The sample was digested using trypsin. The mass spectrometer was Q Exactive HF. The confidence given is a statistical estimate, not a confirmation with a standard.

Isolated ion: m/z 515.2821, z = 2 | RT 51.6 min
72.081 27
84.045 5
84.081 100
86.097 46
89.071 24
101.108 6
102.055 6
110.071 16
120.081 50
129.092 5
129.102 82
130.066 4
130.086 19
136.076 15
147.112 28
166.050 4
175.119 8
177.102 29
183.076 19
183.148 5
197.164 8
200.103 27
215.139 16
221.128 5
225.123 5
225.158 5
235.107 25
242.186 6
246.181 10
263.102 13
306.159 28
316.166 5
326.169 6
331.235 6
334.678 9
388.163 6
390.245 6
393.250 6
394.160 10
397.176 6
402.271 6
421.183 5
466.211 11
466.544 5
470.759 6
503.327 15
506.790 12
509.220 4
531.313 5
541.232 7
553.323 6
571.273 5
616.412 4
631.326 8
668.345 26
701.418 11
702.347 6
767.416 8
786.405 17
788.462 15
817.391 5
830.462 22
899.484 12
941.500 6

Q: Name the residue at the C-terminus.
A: Lysine, symbol K.

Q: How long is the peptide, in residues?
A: 10 residues in total.

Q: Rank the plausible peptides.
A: AQEGLEAAIK (confidence 99%)

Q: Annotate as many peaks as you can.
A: 84.05 -> imm. E-H2O; 84.08 -> imm. K-NH3; 86.10 -> imm. L/I; 101.11 -> imm. K; 102.06 -> imm. E; 129.10 -> y1-H2O; 130.09 -> y1-NH3; 147.11 -> y1; 183.08 -> b2-NH3; 200.10 -> b2; 242.19 -> y2-H2O; 331.24 -> y3; 402.27 -> y4; 470.76 -> y9-H2O²⁺; 531.31 -> y5; 701.42 -> y7; 830.46 -> y8; 941.50 -> y9-NH3

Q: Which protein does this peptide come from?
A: Methylisocitrate lyase (BATR1942_10365, A0ABM5LYM6), residues 167 to 176.